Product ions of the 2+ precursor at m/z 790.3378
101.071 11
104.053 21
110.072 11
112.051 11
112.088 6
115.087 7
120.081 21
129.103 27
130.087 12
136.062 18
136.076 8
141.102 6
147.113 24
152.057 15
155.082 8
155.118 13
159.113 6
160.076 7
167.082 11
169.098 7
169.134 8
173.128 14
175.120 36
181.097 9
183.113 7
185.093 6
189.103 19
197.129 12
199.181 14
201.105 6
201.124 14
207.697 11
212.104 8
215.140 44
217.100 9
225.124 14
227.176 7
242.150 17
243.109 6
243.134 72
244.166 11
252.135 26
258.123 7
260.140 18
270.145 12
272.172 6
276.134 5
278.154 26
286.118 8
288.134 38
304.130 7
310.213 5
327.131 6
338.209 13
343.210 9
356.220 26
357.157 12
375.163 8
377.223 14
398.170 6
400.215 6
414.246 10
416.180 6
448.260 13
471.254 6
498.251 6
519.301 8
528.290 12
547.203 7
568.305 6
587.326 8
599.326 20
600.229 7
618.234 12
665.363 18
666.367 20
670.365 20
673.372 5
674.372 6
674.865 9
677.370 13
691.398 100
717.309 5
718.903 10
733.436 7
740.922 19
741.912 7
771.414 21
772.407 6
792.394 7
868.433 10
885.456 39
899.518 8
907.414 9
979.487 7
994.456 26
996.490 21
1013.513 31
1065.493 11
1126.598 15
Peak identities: 147.113 = y1 +K, 278.154 = y2 +M, 377.223 = y3 +V, 448.260 = y4 +A, 519.301 = y5 +A, 677.370 = y7 +SA, 792.394 = y8 +D, 907.414 = y9 +D, 994.456 = y10 +S, 1065.493 = y11 +A, 201.124 = b2 +LS, 129.103 = y1-H2O, 130.087 = y1-NH3, 183.113 = b2-H2O, 270.145 = b3-H3PO4, 173.128 = a2, 104.053 = immonium M, 120.081 = immonium F
Candidate peptides:
1. LSS[+79.9663]FASDDSAAAVMK, probability 90%
2. LS[+79.9663]SFASDDSAAAVMK, probability 10%
Modifications: phosphorylation on S3; Calculated mass: 1578.6637 Da; Share of listed intensity explained: 20%; Protein match: Mannose-1-phosphate guanyltransferase (NCU02414, Q7S4E5); Position in protein: 538-552; Organism: Neurospora crassa; Observed mass: 1578.661 Da

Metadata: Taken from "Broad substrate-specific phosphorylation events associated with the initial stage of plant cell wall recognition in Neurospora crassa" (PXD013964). The sample was sourced from Neurospora crassa. The digest was prepared with trypsin. The mass spectrometer was Q Exactive.